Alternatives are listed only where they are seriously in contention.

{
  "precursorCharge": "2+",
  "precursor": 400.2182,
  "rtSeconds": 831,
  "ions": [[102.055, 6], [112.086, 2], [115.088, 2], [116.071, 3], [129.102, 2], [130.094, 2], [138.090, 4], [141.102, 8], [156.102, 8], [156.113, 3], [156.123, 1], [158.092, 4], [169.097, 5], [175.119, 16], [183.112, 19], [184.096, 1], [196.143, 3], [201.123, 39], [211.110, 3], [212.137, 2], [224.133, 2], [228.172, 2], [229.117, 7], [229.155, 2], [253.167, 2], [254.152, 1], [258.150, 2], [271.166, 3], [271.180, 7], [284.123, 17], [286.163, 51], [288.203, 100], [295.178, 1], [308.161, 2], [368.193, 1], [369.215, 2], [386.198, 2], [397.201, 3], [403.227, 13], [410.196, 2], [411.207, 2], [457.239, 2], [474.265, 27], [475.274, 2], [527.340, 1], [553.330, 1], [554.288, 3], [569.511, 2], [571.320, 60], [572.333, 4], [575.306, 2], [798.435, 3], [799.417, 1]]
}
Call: EVPADLR
P(correct): 99%
Elemental formula: C34H58N10O12
Monoisotopic mass: 798.4236 Da
Precursor mass error: -2.1 ppm
Intensity explained: 82%
Cleavages seen: 5 of 6
Stretches of unproven order: E1-V2
Ion assignments: 102.055 a1; 112.086 imm R-NH3; 141.102 PA-CO internal; 158.092 y1-NH3; 169.097 PA internal; 175.119 y1; 201.123 a2; 211.110 b2-H2O; 229.117 b2; 271.180 y2-NH3; 284.123 PAD internal; 286.163 y5^2+; 288.203 y2; 308.161 b3-H2O; 369.215 a4; 386.198 y3-NH3; 397.201 b4; 403.227 y3; 457.239 y4-NH3; 474.265 y4; 475.274 y4 13C; 554.288 y5-NH3; 571.320 y5; 572.333 y5 13C

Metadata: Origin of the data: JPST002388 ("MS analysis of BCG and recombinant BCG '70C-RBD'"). Recorded for this sample: organism: Mycobacterium bovis BCG; medium: Sauton medium; extract: SDS-PAGE gel band, in-gel trypsin digest. Enzyme: trypsin. Measurements were performed with TripleTOF 5600 as the instrument.